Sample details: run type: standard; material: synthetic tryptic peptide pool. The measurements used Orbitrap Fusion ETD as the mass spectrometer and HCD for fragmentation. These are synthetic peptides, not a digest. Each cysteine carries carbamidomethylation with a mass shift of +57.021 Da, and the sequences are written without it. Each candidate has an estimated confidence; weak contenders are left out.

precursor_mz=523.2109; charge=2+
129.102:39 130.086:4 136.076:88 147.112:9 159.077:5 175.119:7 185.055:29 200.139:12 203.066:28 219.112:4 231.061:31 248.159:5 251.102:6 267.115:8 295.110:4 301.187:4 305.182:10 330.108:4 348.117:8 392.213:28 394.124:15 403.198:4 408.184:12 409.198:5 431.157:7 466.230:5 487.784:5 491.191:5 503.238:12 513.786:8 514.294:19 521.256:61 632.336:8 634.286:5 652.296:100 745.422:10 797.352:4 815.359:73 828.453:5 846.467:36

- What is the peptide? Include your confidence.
  DDYMESGTK, 99%

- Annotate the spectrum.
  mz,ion
129.10,y1-H2O
130.09,y1-NH3
136.08,immonium Y
147.11,y1
159.08,internal-GT
203.07,a2
231.06,b2
248.16,y2
267.12,internal-YM-CO
295.11,internal-YM
305.18,y3
330.11,internal-MES-H2O
348.12,internal-MES
392.21,y4
394.12,b3
408.18,y7++
521.26,y5
634.29,y6-H2O
652.30,y6
797.35,y7-H2O
815.36,y7

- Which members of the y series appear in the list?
  y1, y2, y3, y4, y5, y6 and y7.

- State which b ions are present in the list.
  b2 and b3.